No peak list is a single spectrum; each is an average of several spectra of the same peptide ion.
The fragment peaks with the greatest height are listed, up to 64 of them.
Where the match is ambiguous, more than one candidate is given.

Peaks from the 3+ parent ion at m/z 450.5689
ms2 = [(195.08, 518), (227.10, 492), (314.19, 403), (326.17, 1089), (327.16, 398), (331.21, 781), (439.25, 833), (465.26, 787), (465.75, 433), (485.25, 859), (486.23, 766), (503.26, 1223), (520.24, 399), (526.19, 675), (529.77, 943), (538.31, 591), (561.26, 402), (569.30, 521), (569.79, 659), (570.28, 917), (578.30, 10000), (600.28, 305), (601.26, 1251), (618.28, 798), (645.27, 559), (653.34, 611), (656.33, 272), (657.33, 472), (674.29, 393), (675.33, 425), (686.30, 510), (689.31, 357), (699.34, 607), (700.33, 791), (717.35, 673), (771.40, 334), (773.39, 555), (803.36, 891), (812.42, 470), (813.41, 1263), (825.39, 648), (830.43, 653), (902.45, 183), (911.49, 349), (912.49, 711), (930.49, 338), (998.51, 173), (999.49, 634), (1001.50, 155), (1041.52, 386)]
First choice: GHPEVLVDGDRR
Certainty: 0.99
Chemical formula: C56H92N20O19 | Theoretical neutral mass: 1348.6848 Da | Share of listed intensity explained: 78%
Identified fragments:
b2 195.08
internal PE 227.10
y2-NH3 314.19
internal PEV 326.17
y2 331.21
internal PEVL 439.25
y8++ 465.26
y8++ isotope 465.75
y4-H2O 485.25
y4-NH3 486.23
y4 503.26
b5 520.24
y9++ 529.77
internal PEVLV 538.31
y10-H2O++ 569.30
y10-NH3++ 569.79
y10-NH3++ isotope 570.28
y10++ 578.30
y5-H2O 600.28
y5-NH3 601.26
y5 618.28
internal PEVLVD 653.34
parent++ 675.33
y6-H2O 699.34
y6-NH3 700.33
y6 717.35
y7-H2O 812.42
y7-NH3 813.41
y7 830.43
y8-H2O 911.49
y9-NH3 1041.52

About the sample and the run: The sample was obtained from Zea mays. The peptide ions were fragmented by CID.